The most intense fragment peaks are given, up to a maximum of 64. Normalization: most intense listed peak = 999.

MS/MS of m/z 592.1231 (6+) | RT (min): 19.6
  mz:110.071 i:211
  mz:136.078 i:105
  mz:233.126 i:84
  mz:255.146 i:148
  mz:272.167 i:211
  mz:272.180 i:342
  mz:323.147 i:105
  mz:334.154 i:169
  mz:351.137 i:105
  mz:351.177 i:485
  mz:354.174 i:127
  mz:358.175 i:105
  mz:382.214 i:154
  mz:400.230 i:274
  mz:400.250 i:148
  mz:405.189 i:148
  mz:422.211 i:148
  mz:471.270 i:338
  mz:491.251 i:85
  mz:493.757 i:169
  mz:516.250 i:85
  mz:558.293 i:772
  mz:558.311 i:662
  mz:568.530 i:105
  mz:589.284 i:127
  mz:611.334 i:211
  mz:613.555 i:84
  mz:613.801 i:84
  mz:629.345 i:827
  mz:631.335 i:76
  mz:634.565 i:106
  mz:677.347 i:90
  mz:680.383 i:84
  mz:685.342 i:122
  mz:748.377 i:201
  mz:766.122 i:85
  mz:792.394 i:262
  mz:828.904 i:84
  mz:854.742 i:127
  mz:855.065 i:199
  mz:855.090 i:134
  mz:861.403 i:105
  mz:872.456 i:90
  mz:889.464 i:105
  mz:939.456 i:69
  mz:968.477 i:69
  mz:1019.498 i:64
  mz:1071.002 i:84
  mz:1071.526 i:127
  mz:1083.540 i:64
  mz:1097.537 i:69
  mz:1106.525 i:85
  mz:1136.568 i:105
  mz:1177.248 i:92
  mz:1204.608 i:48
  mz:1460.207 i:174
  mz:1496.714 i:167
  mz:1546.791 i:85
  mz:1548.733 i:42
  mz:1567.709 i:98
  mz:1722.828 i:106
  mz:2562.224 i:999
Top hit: VNHAPANAQEHEAARPSPQHQYQPPYASAQPR, fairly high
Modified residues: none; Chemical formula: C153H227N51O48; Theoretical neutral mass: 3546.6890 Da; Mass error: +1.7 ppm; Share of listed intensity explained: 59%; Bond coverage: 11 of 31; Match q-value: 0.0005; Protein match: Cell division protein ZipA (zipA, Q8X492); Species: Escherichia coli
Peak annotations: 272.167: y2 | 400.230: y3 | 471.270: y4 | 558.293: y5 | 629.345: y6 | 792.394: y7 | 889.464: y8 | 493.757: y9²⁺ | 351.177: b3 | 422.211: b4 | 939.456: b18²⁺ | 2562.224: b23 | 854.742: b23³⁺ | 1460.207: b26²⁺ | 255.146: y2-NH3 | 611.334: y6-H2O | 968.477: y9-H2O | 1097.537: y10-NH3 | 334.154: b3-NH3 | 405.189: b4-NH3 | 589.284: precursor-NH3⁶⁺ | 323.147: NHA internal | 358.175: PPY internal | 516.250: PPYAS internal | 110.071: imm. H | 136.078: imm. Y

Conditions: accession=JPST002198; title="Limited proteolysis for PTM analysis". Digestion protease: trypsin. Data were collected on TripleTOF 5600.